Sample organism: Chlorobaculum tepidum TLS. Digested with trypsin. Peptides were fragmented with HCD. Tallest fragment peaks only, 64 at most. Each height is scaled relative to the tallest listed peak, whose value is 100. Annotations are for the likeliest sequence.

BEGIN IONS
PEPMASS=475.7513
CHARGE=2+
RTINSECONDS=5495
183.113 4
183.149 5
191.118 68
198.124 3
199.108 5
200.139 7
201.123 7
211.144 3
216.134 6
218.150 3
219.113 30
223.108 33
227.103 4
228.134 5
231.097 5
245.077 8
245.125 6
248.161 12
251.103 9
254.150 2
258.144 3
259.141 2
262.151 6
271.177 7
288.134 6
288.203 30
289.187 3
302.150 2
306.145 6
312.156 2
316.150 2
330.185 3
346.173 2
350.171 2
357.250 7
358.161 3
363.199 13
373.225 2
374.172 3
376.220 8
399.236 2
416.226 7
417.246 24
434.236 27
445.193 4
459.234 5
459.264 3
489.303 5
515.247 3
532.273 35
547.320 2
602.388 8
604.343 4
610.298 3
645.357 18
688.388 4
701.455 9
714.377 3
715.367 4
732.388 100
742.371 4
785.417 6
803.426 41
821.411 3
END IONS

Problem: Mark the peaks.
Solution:
y2	288.203
y3	417.246
y4	532.273
y5	645.357
y6	732.388
y7	803.426
b2	219.113
b3	306.145
y2-17	271.177
y3-18	399.236
y4-17	515.247
y6-18	714.377
y6-17	715.367
y7-18	785.417
b3-18	288.134
a2	191.118
int. SI-18	183.113
int. SI	201.123
int. DE	245.077
int. SID	316.150
int. IDE	358.161
int. SIDE	445.193

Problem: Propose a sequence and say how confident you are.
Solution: FASIDELR
Confidence: secure, 99%

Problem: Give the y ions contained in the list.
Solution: y2, y3, y4, y5, y6 and y7.

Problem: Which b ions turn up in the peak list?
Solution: b2 and b3.